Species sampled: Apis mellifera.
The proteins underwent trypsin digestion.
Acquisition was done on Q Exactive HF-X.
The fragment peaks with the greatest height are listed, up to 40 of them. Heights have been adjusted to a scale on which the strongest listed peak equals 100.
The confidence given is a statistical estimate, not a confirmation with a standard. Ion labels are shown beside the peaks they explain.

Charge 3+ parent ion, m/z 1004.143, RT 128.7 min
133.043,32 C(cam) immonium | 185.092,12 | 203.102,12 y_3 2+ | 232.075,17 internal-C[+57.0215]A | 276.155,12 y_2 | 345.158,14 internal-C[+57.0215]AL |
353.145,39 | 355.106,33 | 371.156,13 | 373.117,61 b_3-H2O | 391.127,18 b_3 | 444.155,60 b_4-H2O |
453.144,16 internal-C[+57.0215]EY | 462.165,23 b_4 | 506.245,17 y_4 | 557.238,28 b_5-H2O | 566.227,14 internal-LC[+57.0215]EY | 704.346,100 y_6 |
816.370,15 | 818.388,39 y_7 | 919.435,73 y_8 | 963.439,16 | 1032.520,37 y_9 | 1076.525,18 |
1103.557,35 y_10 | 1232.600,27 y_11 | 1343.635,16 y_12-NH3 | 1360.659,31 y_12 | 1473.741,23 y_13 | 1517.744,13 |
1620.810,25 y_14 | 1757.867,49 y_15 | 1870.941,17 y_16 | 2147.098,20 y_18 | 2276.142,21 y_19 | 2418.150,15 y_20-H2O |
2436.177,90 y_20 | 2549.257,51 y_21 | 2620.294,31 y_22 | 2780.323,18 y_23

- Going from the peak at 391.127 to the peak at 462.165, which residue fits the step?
  The residue mass of alanine (A) is 71.037, which matches the gap of 71.038.

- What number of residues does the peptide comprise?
  Peptide length = 25 residues.

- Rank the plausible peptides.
  ETC[+57.0215]ALC[+57.0215]EYILHFIQEAITNPTTEEK
Estimated probability: 99%

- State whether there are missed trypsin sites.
  None were missed.

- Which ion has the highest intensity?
  Assignment for m/z 704.346: y_6, i.e. the last 6 residues (PTTEEK), charge 1+.

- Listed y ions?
  y2, y3, y4, y6, y7, y8, y9, y10, y11, y12, y13, y14, y15, y16, y18, y19, y20, y21, y22 and y23.